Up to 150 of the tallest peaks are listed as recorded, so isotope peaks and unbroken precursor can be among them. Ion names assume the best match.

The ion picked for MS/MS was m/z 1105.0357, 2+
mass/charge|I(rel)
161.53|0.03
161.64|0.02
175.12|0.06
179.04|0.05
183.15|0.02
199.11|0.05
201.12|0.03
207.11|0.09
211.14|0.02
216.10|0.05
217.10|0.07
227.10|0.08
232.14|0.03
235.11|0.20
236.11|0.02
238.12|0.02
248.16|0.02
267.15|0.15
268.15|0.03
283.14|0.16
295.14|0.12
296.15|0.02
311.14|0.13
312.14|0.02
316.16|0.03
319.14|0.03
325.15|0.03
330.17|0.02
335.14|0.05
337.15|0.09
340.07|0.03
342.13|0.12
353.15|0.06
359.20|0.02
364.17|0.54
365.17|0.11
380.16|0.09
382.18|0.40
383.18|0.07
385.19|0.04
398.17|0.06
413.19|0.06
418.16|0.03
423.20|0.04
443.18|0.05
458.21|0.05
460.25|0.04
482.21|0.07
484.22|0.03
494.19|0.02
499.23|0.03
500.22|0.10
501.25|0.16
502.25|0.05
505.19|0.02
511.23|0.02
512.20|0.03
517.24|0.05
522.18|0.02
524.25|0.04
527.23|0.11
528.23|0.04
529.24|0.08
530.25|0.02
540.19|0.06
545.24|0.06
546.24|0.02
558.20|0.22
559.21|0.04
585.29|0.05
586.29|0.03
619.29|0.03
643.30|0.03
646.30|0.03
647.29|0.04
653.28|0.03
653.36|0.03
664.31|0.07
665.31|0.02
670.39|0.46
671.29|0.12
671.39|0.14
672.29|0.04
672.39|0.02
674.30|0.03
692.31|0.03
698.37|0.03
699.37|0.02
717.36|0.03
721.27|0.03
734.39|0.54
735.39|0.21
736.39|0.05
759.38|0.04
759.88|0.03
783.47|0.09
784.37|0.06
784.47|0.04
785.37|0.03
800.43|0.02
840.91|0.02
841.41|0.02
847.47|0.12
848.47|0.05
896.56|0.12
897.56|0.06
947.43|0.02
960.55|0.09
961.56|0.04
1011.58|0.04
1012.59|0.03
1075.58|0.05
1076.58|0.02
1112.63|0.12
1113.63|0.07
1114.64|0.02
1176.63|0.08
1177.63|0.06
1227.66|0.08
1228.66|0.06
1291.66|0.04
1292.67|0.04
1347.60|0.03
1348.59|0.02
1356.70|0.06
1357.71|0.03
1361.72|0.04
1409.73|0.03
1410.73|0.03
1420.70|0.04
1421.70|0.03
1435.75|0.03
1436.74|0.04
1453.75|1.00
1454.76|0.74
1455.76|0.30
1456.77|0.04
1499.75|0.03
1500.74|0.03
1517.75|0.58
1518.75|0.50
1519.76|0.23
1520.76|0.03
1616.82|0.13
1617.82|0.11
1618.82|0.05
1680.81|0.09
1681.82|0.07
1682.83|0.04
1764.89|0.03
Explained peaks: 175.12 is y1, 207.11 is a2, 217.10 is b2-H2O, 235.11 is b2, 236.11 is b2 iso1, 330.17 is int TDI, 342.13 is int PED, 359.20 is y3-CH4SO, 364.17 is b3-H2O, 365.17 is b3-H2O iso1, 382.18 is b3, 383.18 is b3 iso1, 423.20 is y3, 443.18 is int PEDT, 458.21 is int FFY, 460.25 is y4-CH4SO, 501.25 is a4, 502.25 is a4 iso1, 505.19 is int YPED, 511.23 is b4-H2O, 524.25 is y4, 529.24 is b4, 530.25 is b4 iso1, 545.24 is int SFFY, 546.24 is int SFFY iso1, 558.20 is int PEDTD, 559.21 is int PEDTD iso1, 664.31 is a5, 665.31 is a5 iso1, 670.39 is y6-CH4SO, 671.29 is int PEDTDI, 671.39 is y6-CH4SO iso1, 672.29 is int PEDTDI iso1, 672.39 is y6-CH4SO iso2, 674.30 is b5-H2O, 692.31 is b5, 717.36 is y6-NH3, 734.39 is y6, 735.39 is y6 iso1, 736.39 is y6 iso2, 759.38 is y13++, 759.88 is y13++ iso1, 783.47 is y7-CH4SO, 784.47 is y7-CH4SO iso1, 840.91 is y14++, 841.41 is y14++ iso1, 847.47 is y7, 848.47 is y7 iso1, 896.56 is y8-CH4SO, 897.56 is y8-CH4SO iso1, 960.55 is y8, 961.56 is y8 iso1, 1011.58 is y9-CH4SO, 1012.59 is y9-CH4SO iso1, 1075.58 is y9, 1076.58 is y9 iso1, 1112.63 is y10-CH4SO, 1113.63 is y10-CH4SO iso1, 1114.64 is y10-CH4SO iso2, 1176.63 is y10, 1177.63 is y10 iso1, 1227.66 is y11-CH4SO, 1228.66 is y11-CH4SO iso1, 1291.66 is y11, 1292.67 is y11 iso1, 1356.70 is y12-CH4SO, 1357.71 is y12-CH4SO iso1, 1420.70 is y12, 1421.70 is y12 iso1, 1453.75 is y13-CH4SO, 1454.76 is y13-CH4SO iso1, 1455.76 is y13-CH4SO iso2, 1456.77 is y13-CH4SO iso3, 1499.75 is y13-H2O, 1500.74 is y13-H2O iso1, 1517.75 is y13, 1518.75 is y13 iso1, 1519.76 is y13 iso2, 1520.76 is y13 iso3, 1616.82 is y14-CH4SO, 1617.82 is y14-CH4SO iso1, 1618.82 is y14-CH4SO iso2, 1680.81 is y14, 1681.82 is y14 iso1, 1682.83 is y14 iso2
Top hit: FSFFYPEDTDIIPLTTM(+15.99)R (prob. 99%)
Mods: oxidation on M17
Elemental formula: C103H149N21O31S
Precursor error: +5.4 ppm
Organism: Acetivibrio thermocellus
Neutral mass: 2208.057 Da

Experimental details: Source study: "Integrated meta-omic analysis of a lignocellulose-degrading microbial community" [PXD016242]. Conditions of this sample: organism: SEM1b microbial consortium (Ruminiclostridium thermocellum, Coprothermobacter proteolyticus, Methanothermobacter thermautotrophicus and others); material: cells from culture; medium: spruce cellulose medium; time: 23 h. Digestion protease: trypsin. Spectra were recorded on Q Exactive using HCD fragmentation.